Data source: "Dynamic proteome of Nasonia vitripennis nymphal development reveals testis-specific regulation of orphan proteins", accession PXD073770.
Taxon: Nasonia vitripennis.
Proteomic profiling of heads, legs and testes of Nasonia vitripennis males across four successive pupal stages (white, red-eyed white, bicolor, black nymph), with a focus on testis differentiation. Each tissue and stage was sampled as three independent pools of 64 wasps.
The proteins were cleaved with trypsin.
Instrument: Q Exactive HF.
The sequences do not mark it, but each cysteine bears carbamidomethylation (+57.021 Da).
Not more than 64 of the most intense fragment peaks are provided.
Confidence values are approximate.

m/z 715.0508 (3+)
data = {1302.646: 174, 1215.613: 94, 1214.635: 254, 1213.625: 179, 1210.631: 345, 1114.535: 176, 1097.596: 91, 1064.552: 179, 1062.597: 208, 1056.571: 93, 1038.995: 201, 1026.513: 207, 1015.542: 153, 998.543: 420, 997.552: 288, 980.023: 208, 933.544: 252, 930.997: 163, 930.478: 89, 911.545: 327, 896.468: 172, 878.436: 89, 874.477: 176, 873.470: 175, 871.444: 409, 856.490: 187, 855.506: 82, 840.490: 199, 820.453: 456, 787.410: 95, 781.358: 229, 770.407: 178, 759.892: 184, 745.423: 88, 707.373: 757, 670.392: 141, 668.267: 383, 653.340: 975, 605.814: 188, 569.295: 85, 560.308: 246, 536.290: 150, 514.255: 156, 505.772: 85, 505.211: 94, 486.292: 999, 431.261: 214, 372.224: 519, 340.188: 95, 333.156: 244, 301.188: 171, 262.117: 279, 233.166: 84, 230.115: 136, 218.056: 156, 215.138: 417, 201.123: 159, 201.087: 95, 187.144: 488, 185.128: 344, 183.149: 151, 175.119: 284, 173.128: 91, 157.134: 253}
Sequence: LAVNDRLNNAELLFEGQVK
Assignment confidence: strong
Molecular formula: C94H155N27O30
Theoretical neutral mass: 2142.1433 Da
Precursor error: -5.9 ppm
Share of listed intensity explained: 34%
Bond coverage: 11 of 18
Protein: Strictosidine synthase conserved region domain-containing protein (100118395, A0A7M7G615)
Taxon: Nasonia vitripennis
Neutral mass: 2142.131 Da
Order taken from the database: D5-N9, G16-K19
Labelled peaks: 431.261 y4, 560.308 y5, 707.373 y6, 820.453 y7, 933.544 y8, 1062.597 y9, 873.470 y15²⁺, 930.478 y16²⁺, 980.023 y17²⁺, 1015.542 y18²⁺, 185.128 b2, 505.772 b9²⁺, 1210.631 b11, 605.814 b11²⁺, 1064.552 b10-NH3, 653.340 b12-H2O²⁺, 157.134 a2